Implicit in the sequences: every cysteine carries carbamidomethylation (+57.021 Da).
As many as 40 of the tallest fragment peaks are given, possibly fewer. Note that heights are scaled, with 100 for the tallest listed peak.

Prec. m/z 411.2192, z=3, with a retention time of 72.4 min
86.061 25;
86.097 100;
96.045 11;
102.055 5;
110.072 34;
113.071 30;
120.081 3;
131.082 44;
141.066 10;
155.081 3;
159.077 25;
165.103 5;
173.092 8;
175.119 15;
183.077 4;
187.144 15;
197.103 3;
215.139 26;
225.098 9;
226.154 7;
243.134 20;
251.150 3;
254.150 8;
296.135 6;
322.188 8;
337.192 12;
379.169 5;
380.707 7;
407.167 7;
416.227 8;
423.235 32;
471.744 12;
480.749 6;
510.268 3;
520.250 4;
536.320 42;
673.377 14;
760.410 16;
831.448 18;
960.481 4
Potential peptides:
1) GTLEASHLTFR, probability 0.99
PTMs: none; Chemical formula: C54H86N16O17; Explained intensity: 82%; Backbone bonds with an ion: 9 of 10; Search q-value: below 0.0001
Ions assigned:
ion	m/z
imm(L/I)	86.097
imm(E)	102.055
imm(H)	110.072
imm(F)	120.081
a2	131.082
b2-18	141.066
b2	159.077
y1	175.119
internal TL-28	187.144
internal SH-28	197.103
internal TL	215.139
internal SH	225.098
internal LE	243.134
internal HL	251.150
b3-18	254.150
internal ASH	296.135
y2	322.188
y5^2	337.192
y6^2	380.707
y7^2	416.227
y3	423.235
y8-18^2	471.744
y8^2	480.749
y4	536.320
y5	673.377
y6	760.410
y7	831.448
y8	960.481

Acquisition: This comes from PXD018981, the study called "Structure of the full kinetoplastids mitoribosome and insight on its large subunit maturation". The study covers Leishmania tarentolae and Trypanosoma cruzi cruzi. The peptides result from digestion with trypsin. Measured on Q Exactive (HCD).